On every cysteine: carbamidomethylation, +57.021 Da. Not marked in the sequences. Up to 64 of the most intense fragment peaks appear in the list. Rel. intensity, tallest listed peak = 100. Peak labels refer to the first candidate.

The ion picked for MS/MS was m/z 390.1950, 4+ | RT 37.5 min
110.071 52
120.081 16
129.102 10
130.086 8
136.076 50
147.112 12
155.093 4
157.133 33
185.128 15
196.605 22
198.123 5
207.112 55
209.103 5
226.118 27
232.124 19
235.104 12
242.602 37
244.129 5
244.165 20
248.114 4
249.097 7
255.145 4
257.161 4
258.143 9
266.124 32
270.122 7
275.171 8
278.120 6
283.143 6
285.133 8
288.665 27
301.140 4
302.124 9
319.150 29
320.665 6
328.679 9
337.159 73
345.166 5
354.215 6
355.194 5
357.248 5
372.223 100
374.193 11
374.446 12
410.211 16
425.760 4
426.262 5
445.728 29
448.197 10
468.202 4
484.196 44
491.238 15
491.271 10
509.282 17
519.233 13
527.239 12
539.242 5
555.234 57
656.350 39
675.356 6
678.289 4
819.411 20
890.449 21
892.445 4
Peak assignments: {"147.112": "y1+ +K", "275.171": "y2+ +Q", "372.223": "y3+ +P", "509.282": "y4+ +H", "255.145": "y4++", "656.350": "y5+ +F", "328.679": "y5++", "819.411": "y6+ +Y", "410.211": "y6++", "890.449": "y7+ +A", "445.728": "y7++", "266.124": "b2+ +HQ", "337.159": "b3+ +A", "484.196": "b4+ +M[+15.9949]", "242.602": "b4++", "555.234": "b5+ +A", "278.120": "b5++", "129.102": "y1-H2O+", "130.086": "y1-NH3+", "257.161": "y2-H2O+", "258.143": "y2-NH3+", "354.215": "y3-H2O+", "355.194": "y3-NH3+", "491.271": "y4-H2O+", "248.114": "b2-H2O+", "249.097": "b2-NH3+", "319.150": "b3-H2O+", "491.238": "b5-CH4SO+", "675.356": "b7-CH4SO+", "527.239": "a5+", "374.193": "precursor-CH4SO++++", "157.133": "internal AI-CO", "185.128": "internal AI", "198.123": "internal PQ-CO", "226.118": "internal PQ", "285.133": "internal FH", "448.197": "internal YFH", "519.233": "internal AYFH", "110.071": "Imm-H", "120.081": "Imm-F", "136.076": "Imm-Y", "374.446": "precursor-CH4SO++++ isotope"}
Suggested sequence: HQAM[+15.9949]AIAYFHPQK (0.99)
Elemental formula: C71H104N20O18S; Theoretical neutral mass: 1556.7558 Da; Matched intensity: 79%; Source protein: tRNA (uracil-5-)-methyltransferase homolog A (TRMT2A, Q8IZ69); Location: 324-336

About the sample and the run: This sample is of Homo sapiens origin. Proteolytic enzyme: trypsin. Dissociation method: HCD.